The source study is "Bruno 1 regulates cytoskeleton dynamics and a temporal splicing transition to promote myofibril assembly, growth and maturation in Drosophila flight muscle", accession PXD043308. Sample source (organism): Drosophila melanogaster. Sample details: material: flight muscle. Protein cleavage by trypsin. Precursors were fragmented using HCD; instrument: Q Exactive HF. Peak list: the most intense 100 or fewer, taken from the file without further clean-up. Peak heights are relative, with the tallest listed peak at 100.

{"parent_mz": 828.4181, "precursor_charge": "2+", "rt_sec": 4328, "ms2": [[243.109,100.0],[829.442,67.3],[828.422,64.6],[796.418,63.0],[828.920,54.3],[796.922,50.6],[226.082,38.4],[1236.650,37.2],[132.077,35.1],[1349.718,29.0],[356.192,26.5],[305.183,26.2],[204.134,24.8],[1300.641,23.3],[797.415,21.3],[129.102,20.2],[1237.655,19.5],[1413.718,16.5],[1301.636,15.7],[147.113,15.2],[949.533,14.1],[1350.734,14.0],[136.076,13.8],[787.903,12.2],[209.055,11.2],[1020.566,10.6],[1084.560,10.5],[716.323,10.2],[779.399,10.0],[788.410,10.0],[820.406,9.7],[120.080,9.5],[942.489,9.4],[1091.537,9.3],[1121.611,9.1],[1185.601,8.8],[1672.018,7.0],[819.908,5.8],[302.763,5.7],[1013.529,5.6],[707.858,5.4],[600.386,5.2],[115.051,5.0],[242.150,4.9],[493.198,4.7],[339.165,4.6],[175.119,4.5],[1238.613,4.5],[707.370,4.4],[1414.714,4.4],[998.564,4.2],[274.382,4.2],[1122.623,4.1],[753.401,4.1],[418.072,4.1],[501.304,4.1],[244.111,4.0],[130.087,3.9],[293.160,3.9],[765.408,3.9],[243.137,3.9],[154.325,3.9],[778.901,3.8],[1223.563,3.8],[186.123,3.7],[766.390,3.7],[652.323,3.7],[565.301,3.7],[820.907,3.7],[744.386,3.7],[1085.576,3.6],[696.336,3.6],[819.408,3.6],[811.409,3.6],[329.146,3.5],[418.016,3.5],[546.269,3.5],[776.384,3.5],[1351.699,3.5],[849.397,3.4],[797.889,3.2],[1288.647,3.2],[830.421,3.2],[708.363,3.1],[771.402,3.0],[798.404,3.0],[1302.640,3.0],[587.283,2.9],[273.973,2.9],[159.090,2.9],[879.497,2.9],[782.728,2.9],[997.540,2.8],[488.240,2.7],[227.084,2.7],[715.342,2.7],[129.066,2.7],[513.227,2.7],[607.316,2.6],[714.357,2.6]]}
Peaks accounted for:
| m/z | ion |
|---|---|
| 147.113 | y1 |
| 204.134 | y2 |
| 305.183 | y3 |
| 565.301 | y5 |
| 716.323 | y6 |
| 942.489 | y8 |
| 1013.529 | y9 |
| 1084.560 | y10 |
| 1185.601 | y11 |
| 1300.641 | y12 |
| 1413.718 | y13 |
| 707.370 | y13(2+) |
| 771.402 | y14(2+) |
| 243.109 | b2 |
| 356.192 | b3 |
| 1091.537 | b10 |
| 129.102 | y1-18 |
| 130.087 | y1-17 |
| 186.123 | y2-18 |
| 501.304 | y5-64 |
| 652.323 | y6-64 |
| 765.408 | y7-64 |
| 811.409 | y7-18 |
| 949.533 | y9-64 |
| 1020.566 | y10-64 |
| 1121.611 | y11-64 |
| 1236.650 | y12-64 |
| 1349.718 | y13-64 |
| 226.082 | b2-17 |
| 339.165 | b3-17 |
| 696.336 | b7-18 |
| 796.418 | parent-64(2+) |
| 819.408 | parent-18(2+) |
| 819.908 | parent-17(2+) |
| 242.150 | int. QI |
| 227.084 | b2-17 iso1 |
| 244.111 | b2 iso1 |
| 796.922 | parent-64(2+) iso1 |
| 820.406 | parent-17(2+) iso1 |
| 820.907 | parent-17(2+) iso2 |
| 1122.623 | y11-64 iso1 |
| 1237.655 | y12-64 iso1 |
| 1301.636 | y12 iso1 |
| 1302.640 | y12 iso2 |
| 1414.714 | y13 iso1 |
Best match: NQIDTAALIEM[Oxidation]LTGK with a sodium ion in place of a proton (+21.982 Da); the site is not settled
Match confidence: 90%